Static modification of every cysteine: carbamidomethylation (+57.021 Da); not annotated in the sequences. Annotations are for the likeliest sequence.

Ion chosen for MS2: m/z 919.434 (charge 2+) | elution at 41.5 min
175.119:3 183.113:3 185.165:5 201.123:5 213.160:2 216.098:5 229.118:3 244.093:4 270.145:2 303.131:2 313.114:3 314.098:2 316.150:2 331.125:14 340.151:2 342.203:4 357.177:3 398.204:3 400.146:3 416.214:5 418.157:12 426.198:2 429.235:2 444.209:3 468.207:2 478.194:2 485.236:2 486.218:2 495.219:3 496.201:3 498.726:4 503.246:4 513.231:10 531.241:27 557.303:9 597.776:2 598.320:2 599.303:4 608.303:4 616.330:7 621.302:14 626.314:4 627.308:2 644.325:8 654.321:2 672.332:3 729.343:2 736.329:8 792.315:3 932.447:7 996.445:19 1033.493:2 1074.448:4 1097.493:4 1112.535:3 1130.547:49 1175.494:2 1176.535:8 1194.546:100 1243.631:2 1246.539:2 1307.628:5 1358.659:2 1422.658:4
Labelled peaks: y1 = 175.119; b2-H2O = 183.113; b2 = 201.123; int. SQ = 216.098; int. DI = 229.118; int. QD = 244.093; b3-H2O = 270.145; int. SSQ = 303.131; int. SQD-H2O = 313.114; int. SQD = 331.125; int. QDI = 357.177; b4-H2O = 398.204; b4 = 416.214; int. SSQD = 418.157; int. SQDI = 444.209; y8^2 = 498.726; a5 = 503.246; b5-H2O = 513.231; b5 = 531.241; y5-CH4SO = 557.303; y10^2 = 597.776; a6 = 616.330; y5 = 621.302; b6-H2O = 626.314; b6 = 644.325; y11^2 = 654.321; y6-CH4SO = 672.332; y6 = 736.329; y8-CH4SO = 932.447; y8 = 996.445; y9-CH4SO = 1033.493; y9 = 1097.493; y10-CH4SO = 1130.547; y10-H2O = 1176.535; y10 = 1194.546; y11-CH4SO = 1243.631; y11 = 1307.628; y12-CH4SO = 1358.659; y12 = 1422.658
Possible sequences:
1. LSSQDIPTPYN[+0.9840]GM[+15.9949]LER: very strong
Monoisotopic mass: 1836.8564 Da
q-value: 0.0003
From protein: Pyruvate dehydrogenase E1 beta subunit (pdhB, P73405)
Taxon: Synechocystis sp.

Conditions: The analysed material came from Synechocystis sp. PCC 6803 substr. GT-I. Recorded for this sample: strain: PCC 6803 substrain GT-I; material: cells; medium: BG-11; setting: turbidostat photobioreactor, artificial day-night light regime, 7% CO2. Enzyme used for proteolysis: trypsin. Note that the data were acquired on Q Exactive HF with HCD fragmentation.